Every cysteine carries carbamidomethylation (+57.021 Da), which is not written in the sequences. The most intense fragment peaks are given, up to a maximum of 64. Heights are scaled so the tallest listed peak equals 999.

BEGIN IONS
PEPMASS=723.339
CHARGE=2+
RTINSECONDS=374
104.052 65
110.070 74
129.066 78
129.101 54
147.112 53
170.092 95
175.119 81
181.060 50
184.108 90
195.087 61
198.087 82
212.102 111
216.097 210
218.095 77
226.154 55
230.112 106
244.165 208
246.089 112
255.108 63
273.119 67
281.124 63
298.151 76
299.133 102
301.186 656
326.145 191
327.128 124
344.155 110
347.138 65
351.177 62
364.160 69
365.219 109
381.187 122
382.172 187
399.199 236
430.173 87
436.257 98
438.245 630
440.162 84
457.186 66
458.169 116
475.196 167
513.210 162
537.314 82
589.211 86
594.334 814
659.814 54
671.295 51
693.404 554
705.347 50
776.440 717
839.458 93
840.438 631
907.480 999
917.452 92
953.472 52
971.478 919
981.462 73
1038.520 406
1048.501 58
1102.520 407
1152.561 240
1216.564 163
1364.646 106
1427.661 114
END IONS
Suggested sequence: AGTNMMM[+15.9949]VGVHGPK
Confidence: very high, 99%
Intensity explained: 80%
Backbone bonds with an ion: 12 of 13
Neutral mass: 1444.663 Da
Fragment matches:
104.052	Imm-M
110.070	Imm-H
129.066	b2
129.101	y1-H2O
147.112	y1
195.087	HG internal
198.087	TN-H2O internal
212.102	b3-H2O
216.097	TN internal
218.095	NM-CO internal
226.154	y2-H2O
230.112	b3
244.165	y2
246.089	NM internal
255.108	GTN-H2O internal
273.119	GTN internal
301.186	y3
326.145	b4-H2O
327.128	b4-NH3
344.155	b4
347.138	TNM internal
351.177	GVHG internal
438.245	y4
457.186	b5-H2O
458.169	b5-NH3
475.196	b5
537.314	y5
589.211	b6-NH3
594.334	y6
693.404	y7
776.440	y8-CH4SO
840.438	y8
907.480	y9-CH4SO
971.478	y9
1038.520	y10-CH4SO
1102.520	y10
1152.561	y11-CH4SO
1216.564	y11

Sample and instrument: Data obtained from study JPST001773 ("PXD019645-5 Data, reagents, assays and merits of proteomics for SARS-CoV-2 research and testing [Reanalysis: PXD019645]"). Cell lysate digested and fractionated offline (about 48 fractions); fractions analysed by LC-MS/MS on an Orbitrap Fusion Lumos, processed with MaxQuant. Cleavage enzyme: trypsin. Spectrometer: Orbitrap Fusion Lumos.